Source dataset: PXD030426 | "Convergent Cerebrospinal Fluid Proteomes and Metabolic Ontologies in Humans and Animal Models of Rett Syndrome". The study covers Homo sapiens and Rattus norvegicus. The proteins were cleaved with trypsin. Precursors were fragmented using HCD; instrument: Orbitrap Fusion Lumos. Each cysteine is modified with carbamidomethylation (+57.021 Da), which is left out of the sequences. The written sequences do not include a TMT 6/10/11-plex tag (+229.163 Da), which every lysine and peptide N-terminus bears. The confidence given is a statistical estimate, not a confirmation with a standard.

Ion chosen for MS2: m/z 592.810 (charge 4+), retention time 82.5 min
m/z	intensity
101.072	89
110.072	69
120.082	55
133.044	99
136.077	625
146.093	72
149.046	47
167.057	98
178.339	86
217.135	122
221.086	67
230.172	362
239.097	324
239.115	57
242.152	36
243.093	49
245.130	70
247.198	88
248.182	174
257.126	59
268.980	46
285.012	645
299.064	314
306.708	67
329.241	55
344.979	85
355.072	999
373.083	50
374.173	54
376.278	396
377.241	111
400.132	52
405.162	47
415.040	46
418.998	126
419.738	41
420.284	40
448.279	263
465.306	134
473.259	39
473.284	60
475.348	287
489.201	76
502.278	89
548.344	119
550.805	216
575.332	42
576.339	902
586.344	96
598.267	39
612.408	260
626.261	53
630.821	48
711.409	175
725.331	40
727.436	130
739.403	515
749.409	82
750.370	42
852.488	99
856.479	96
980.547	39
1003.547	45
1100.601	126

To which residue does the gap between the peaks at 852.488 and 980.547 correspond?
Between the peaks lies a gap of 128.059, matching glutamine (Q), for which the residue mass is 128.059.

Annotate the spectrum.
376.278 is y1 +K | 475.348 is y2 +V | 612.408 is y3 +H | 306.708 is y3(2+) | 727.436 is y4 +D | 856.479 is y5 +E | 1003.547 is y6 +F | 502.278 is y6(2+) | 1100.601 is y7 +P | 550.805 is y7(2+) | 630.821 is y8(2+) +C | 377.241 is b1 +F | 448.279 is b2 +A | 576.339 is b3 +Q | 739.403 is b4 +Y | 852.488 is b5 +L | 980.547 is b6 +Q | 419.738 is y5-H2O(2+) | 750.370 is y10-NH3(2+) | 420.284 is a2 | 548.344 is a3 | 711.409 is a4 | 217.135 is internal PF-CO | 242.152 is internal LQ | 245.130 is internal PF | 257.126 is internal QQ | 374.173 is internal PFE | 405.162 is internal CPF | 489.201 is internal PFED | 626.261 is internal PFEDH | 725.331 is internal PFEDHV | 101.072 is Q immonium | 110.072 is H immonium | 120.082 is F immonium | 133.044 is C(cam) immonium | 136.077 is Y immonium | 230.172 is cleaved tag

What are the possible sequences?
FAQYLQQCPFEDHVK
How sure: 99%

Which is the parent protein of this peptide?
Albumin (ALB, P02768, Homo sapiens), residues 51 to 65.